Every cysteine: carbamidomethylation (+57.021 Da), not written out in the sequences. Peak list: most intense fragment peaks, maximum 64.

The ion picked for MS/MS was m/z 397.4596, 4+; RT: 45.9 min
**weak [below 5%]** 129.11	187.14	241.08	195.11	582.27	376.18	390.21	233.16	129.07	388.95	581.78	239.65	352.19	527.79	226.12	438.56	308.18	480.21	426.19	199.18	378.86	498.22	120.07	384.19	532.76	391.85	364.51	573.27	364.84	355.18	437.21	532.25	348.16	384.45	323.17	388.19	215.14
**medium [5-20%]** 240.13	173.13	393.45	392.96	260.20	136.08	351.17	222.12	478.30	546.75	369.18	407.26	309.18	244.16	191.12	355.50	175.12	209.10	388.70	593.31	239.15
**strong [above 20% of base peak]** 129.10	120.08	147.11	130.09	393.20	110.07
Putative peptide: QKEEEEKAHAFLK
Confidence in the match: very likely
Close rivals: n/a
Elemental formula: C70H111N19O23
Theoretical neutral mass: 1585.8100 Da
Explained intensity: 68%
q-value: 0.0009
From protein: glycerol-3-phosphate dehydrogenase (TRIADDRAFT_64277, B3S890)
Order not shown by the fragments: Q1-A8
Explained peaks: 129.10 [y1-H2O] | 120.08 [b2-H2O++] | 147.11 [y1] | 130.09 [y1-NH3] | 393.20 [prec-NH3++++] | 110.07 [H immonium] | 240.13 [b2-NH3] | 393.45 [prec-NH3++++ isotope] | 392.96 [prec-H2O++++] | 260.20 [y2] | 478.30 [y4] | 546.75 [b9-NH3++] | 369.18 [b3-NH3] | 407.26 [y3] | 209.10 [int AH] | 239.15 [b2-H2O] | 582.27 [b10-NH3++] | 581.78 [b10-H2O++] | 239.65 [y4++] | 527.79 [y9-H2O++] | 308.18 [y5++] | 498.22 [b4-NH3]

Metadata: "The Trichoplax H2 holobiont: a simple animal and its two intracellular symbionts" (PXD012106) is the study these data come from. Taxon: Trichoplax sp. H2. Conditions of this sample: material: whole animals. Protease for the digest: trypsin. Peptides were fragmented with HCD and the spectra were recorded on Q Exactive.